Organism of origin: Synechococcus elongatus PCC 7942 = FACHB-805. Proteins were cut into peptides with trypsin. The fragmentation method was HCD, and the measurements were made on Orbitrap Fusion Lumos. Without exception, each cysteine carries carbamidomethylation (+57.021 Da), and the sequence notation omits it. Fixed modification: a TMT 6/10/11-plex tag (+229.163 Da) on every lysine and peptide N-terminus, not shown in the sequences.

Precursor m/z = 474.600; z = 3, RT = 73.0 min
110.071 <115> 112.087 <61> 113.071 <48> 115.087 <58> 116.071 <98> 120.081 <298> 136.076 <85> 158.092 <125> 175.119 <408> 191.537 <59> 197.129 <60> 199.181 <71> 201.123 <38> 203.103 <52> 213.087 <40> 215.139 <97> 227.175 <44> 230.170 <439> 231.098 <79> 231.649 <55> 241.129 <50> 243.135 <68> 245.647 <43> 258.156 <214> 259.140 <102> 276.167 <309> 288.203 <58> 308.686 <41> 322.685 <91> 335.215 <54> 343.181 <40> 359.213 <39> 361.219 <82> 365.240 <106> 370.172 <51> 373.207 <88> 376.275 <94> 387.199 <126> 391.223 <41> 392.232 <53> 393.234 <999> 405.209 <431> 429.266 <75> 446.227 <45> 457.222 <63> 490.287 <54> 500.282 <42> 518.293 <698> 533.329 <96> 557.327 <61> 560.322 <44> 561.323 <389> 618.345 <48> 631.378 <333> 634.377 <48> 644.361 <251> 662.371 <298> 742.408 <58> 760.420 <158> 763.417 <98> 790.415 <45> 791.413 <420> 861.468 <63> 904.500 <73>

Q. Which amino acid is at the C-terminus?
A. Arginine, written R.

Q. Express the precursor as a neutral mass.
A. Mass (neutral) 1420.778 Da, computed as (m/z − 1.00728) × 3.

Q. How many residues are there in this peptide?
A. Residues: 10.

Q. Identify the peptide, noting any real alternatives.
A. YPATELLETR [99%]

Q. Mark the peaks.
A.
112.087,R-NH3 immonium
136.076,Y immonium
158.092,y1-NH3
175.119,y1
199.181,internal LL-CO
203.103,internal TE-CO
213.087,internal TE-H2O
215.139,internal EL-CO
227.175,internal LL
230.170,intact tag
231.098,internal TE
243.135,internal EL
258.156,y2-H2O
259.140,y2-NH3
276.167,y2
365.240,a1
387.199,y3-H2O
393.234,b1
405.209,y3
490.287,b2
500.282,y4-H2O
518.293,y4
533.329,a3
561.323,b3
631.378,y5
634.377,a4
644.361,b4-H2O
662.371,b4
742.408,y6-H2O
760.420,y6
763.417,a5
791.413,b5
861.468,y7
904.500,b6